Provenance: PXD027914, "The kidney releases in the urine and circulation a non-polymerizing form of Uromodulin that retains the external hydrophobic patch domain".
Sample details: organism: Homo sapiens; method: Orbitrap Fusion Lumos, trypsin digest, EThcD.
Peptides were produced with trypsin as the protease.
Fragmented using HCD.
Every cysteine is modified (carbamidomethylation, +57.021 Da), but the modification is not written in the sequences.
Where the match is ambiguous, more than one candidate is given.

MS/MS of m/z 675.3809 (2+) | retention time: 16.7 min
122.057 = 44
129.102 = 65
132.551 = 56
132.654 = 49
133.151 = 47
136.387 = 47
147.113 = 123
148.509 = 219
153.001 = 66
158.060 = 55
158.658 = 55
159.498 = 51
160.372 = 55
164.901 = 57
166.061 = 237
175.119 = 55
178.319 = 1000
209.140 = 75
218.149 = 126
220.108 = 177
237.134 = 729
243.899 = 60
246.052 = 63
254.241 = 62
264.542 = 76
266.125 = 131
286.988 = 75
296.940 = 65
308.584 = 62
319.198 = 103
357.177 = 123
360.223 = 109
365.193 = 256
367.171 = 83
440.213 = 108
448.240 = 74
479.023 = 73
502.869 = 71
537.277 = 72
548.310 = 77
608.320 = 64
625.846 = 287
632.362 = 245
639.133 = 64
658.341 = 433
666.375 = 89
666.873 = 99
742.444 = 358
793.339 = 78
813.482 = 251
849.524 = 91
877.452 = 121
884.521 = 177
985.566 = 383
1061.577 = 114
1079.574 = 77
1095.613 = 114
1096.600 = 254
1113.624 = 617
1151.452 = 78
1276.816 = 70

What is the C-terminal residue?
That is lysine (K).

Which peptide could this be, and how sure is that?
VHQTAAPTAIAAAK
Match confidence: near certain, 99%

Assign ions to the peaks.
129.102: y1-18; 147.113: y1; 209.140: a2; 218.149: y2; 237.134: b2; 266.125: HQ internal; 360.223: y4; 365.193: b3; 367.171: HQT internal; 537.277: b5; 548.310: y12-18^2+; 608.320: b6; 625.846: y13^2+; 666.375: precursor-18^2+; 666.873: precursor-17^2+; 742.444: y8; 813.482: y9; 877.452: b9; 884.521: y10; 985.566: y11; 1061.577: b11; 1095.613: y12-18; 1096.600: y12-17; 1113.624: y12

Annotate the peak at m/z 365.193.
m/z 365.193, ion b3, the first 3 residues (VHQ), charge 1+.